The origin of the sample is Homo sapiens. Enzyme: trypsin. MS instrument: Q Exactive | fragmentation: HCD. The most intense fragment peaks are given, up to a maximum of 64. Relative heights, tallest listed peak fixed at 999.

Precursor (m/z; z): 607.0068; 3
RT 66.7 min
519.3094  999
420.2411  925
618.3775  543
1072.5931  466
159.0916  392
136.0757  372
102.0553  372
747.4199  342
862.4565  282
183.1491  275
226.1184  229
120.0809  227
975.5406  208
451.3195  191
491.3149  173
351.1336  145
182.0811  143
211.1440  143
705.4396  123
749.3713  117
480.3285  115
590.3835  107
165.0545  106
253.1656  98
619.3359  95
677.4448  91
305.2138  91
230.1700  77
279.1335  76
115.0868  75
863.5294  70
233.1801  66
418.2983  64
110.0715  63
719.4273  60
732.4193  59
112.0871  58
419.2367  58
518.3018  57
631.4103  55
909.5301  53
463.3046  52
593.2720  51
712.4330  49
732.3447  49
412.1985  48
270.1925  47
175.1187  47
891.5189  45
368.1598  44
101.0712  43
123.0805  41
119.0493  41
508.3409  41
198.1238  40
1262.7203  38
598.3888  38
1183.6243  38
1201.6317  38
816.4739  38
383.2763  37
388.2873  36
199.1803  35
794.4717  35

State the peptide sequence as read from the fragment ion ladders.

The neutral mass of the precursor (m/z 607.0068, 3+) is 1817.999 Da.

From a start of water plus a proton (19.018), the y ions read from the C-terminal end:
y1 182.0811: +163.0633 = Y
y2 368.1598: +186.0787 = W
y4 593.2720: +225.1122 = a gap (could be P + Q, in either order)
y5 749.3713: +156.0993 = R
y6 862.4565: +113.0852 = L/I
y7 975.5406: +113.0841 = L/I
y8 1072.5931: +97.0525 = P
y9 1201.6317: +129.0386 = E
From the last y ion to the whole peptide (MH+): 617.37 = a gap of unknown composition

b ladder (N-terminus first), start = proton (1.007):
b1 420.2411: +419.2338 = D with the terminal +304.21
b2 519.3094: +99.0683 = V
b3 618.3775: +99.0681 = V
b4 747.4199: +129.0424 = E

Combined: [TMTpro]-DVVEPLLR[225.1122]WY. These steps give only the mass of each gap. Leu and Ile weigh the same, so both are written L.

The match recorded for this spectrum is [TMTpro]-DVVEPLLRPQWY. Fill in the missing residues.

Gap 225.1122 -> PQ (225.111)
Calculated mass 1818.000 Da; observed 1817.999 Da.

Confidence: very strong
Assigned peaks: 182.0811: y1, 368.1598: y2, 593.2720: y4, 749.3713: y5, 862.4565: y6, 975.5406: y7, 1072.5931: y8, 1201.6317: y9, 420.2411: b1, 519.3094: b2, 618.3775: b3, 747.4199: b4, 732.3447: y5-NH3, 1183.6243: y9-H2O, 491.3149: a2, 590.3835: a3, 719.4273: a4, 183.1491: internal-PL-CO, 198.1238: internal-PQ-CO, 211.1440: internal-PL, 226.1184: internal-PQ, 270.1925: internal-LR, 383.2763: internal-LLR, 412.1985: internal-PQW, 480.3285: internal-PLLR, 705.4396: internal-PLLRPQ, 101.0712: imm. Q, 102.0553: imm. E, 112.0871: imm. R-NH3, 136.0757: imm. Y, 159.0916: imm. W, 305.2138: cleaved tag